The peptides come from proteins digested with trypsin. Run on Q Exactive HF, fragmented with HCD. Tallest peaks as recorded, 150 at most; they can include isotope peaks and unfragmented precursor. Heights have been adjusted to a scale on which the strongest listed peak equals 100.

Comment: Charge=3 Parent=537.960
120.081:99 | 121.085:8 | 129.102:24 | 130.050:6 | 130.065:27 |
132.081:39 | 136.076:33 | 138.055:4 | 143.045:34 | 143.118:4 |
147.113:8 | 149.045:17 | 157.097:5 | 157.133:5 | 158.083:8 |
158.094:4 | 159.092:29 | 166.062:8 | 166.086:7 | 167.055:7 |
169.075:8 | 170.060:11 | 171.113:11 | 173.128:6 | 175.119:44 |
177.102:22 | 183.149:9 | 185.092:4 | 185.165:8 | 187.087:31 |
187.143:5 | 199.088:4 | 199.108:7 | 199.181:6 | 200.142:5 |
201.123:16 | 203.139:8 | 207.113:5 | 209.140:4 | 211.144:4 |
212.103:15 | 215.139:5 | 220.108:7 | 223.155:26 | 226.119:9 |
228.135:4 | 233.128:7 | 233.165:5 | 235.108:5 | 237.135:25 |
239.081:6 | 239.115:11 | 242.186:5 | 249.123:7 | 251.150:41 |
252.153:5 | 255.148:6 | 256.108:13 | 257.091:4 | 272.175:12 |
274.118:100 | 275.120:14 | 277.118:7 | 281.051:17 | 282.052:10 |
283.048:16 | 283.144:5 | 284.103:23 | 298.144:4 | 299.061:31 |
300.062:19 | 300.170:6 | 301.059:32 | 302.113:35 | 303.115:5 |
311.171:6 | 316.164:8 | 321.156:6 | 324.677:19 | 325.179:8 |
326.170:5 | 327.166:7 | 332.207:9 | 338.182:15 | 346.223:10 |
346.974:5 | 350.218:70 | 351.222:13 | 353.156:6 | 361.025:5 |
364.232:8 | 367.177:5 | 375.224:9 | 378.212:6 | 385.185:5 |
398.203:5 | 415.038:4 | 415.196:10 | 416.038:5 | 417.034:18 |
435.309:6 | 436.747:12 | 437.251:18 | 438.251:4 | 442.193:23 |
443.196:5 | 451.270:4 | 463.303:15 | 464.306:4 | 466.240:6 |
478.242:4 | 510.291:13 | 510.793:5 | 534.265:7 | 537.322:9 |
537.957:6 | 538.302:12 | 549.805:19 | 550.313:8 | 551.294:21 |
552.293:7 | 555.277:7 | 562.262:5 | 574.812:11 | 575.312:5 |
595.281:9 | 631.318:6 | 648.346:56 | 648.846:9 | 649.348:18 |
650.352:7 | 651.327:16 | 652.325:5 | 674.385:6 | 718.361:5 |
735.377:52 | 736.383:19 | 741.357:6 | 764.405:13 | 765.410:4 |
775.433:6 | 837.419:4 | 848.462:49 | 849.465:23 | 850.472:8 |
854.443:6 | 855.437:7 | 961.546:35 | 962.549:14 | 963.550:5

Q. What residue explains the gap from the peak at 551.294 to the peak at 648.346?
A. The gap equals 97.052 and corresponds to proline (P), which has a residue mass of 97.053.

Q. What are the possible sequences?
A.
1) DWLVHLISPNVYR [very strong, 99%]

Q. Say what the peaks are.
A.
Y immonium	136.08
y1-NH3	158.09
W immonium	159.09
y1	175.12
a2	274.12
a2 iso1	275.12
b2-H2O	284.10
b2	302.11
b2 iso1	303.12
int PNV	311.17
y5-NH3 2+	316.16
y2-NH3	321.16
y5 2+	324.68
y5 2+ iso1	325.18
b5 2+	326.17
y2	338.18
int LVH	350.22
int LVH iso1	351.22
int HLI	364.23
int SPNV	398.20
b3	415.20
y3	437.25
y3 iso1	438.25
int LVHL	463.30
int LVHL iso1	464.31
y4-NH3	534.27
parent 3+	537.96
y9 2+	549.81
y4	551.29
y4 iso1	552.29
y5-NH3	631.32
y5	648.35
y5 iso1	649.35
y5 iso2	650.35
b5	651.33
b5 iso1	652.33
y6	735.38
y6 iso1	736.38
b6	764.41
b6 iso1	765.41
y7	848.46
y7 iso1	849.47
y7 iso2	850.47
y8	961.55
y8 iso1	962.55
y8 iso2	963.55

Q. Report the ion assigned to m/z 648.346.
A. That's y5 at m/z 648.346, in other words the last 5 residues (PNVYR), charge 1+.